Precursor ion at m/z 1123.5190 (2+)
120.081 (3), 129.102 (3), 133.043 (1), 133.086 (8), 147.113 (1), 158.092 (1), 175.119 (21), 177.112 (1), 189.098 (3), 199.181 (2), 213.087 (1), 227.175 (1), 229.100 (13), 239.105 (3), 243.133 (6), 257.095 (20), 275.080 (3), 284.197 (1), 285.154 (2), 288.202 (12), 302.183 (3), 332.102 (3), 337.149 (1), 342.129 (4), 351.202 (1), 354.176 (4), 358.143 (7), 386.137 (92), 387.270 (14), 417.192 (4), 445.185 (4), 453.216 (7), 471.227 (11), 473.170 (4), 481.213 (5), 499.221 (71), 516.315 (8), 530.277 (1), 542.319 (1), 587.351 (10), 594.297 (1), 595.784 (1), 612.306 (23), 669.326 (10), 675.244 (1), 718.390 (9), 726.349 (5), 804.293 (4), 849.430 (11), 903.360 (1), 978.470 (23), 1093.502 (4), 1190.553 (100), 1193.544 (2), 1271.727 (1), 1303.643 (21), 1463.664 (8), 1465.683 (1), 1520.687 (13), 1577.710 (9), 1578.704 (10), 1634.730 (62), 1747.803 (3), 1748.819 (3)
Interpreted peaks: y1 +R = 175.119, y2 +L = 288.202, y3 +V = 387.270, y4 +E = 516.315, y5 +A = 587.351, y6 +M = 718.390, y7 +M = 849.430, y8 +E = 978.470, y9 +D = 1093.502, y10 +P = 1190.553, y10^2+ = 595.784, y11 +L = 1303.643, y12 +C(cam) = 1463.664, y13 +G = 1520.687, y14 +G = 1577.710, y15 +G = 1634.730, y16 +L = 1747.803, b2 +C(pyrocam)I = 257.095, b3 +E = 386.137, b4 +L = 499.221, b5 +L = 612.306, b6 +G = 669.326, b7 +G = 726.349, y1-NH3 = 158.092, b4-H2O = 481.213, b5-H2O = 594.297, a2 = 229.100, a3 = 358.143, a4 = 471.227, int LL-CO = 199.181, int PD = 213.087, int LL = 227.175, int IE = 243.133, int GGC(cam) = 275.080, int LLG = 284.197, int LGGG = 285.154, int GGGC(cam) = 332.102, int PDE = 342.129, int PDEM = 473.170, int PDEMMA = 675.244, imm(C(cam)) = 133.043, y14 iso1 = 1578.704, y16 iso1 = 1748.819
Candidate peptides:
* C(pyrocam)IELLGGGC(cam)LPDEMMAEVLR (favoured, 75%)

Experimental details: The study's record names Spodoptera frugiperda and Trichoplusia ni. Experimental condition: strain: Sf21; material: cells; extract: tryptic peptides, high pH reversed-phase prefractionated; method: MaxQuant Andromeda peak list, HCD FTMS. Proteolysis: trypsin. Processing: isotope clusters collapsed and converted to charge 1; other peaks left as measured.